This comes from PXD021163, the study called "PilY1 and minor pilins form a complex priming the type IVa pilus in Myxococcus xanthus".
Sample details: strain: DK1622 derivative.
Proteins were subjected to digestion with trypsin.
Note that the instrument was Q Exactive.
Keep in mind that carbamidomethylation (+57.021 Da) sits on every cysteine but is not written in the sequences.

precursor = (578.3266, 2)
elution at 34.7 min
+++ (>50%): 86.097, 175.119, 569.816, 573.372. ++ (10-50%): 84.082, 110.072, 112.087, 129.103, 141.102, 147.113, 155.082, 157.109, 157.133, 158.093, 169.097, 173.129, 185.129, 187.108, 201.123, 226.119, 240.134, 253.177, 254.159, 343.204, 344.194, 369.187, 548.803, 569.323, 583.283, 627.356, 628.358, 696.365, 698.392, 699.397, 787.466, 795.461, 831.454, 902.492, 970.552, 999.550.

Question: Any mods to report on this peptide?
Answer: Modifications to report: none.

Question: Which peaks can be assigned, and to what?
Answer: 175.119 (y1 +R) | 573.372 (y5) | 787.466 (y7 +VD) | 902.492 (y8 +D) | 999.550 (y9 +P) | 254.159 (b2 +RP) | 369.187 (b3 +D) | 583.283 (b5 +VD) | 696.365 (b6 +I) | 157.109 (y1-H2O) | 158.093 (y1-NH3) | 344.194 (y3-NH3) | 569.323 (prec-H2O++) | 569.816 (prec-NH3++) | 169.097 (int. VS-H2O) | 187.108 (int. VS) | 86.097 (immonium L/I) | 112.087 (immonium R-NH3)

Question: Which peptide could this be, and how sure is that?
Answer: RPDVDIVSVR
How sure: 0.99

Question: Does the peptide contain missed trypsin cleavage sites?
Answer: None were missed.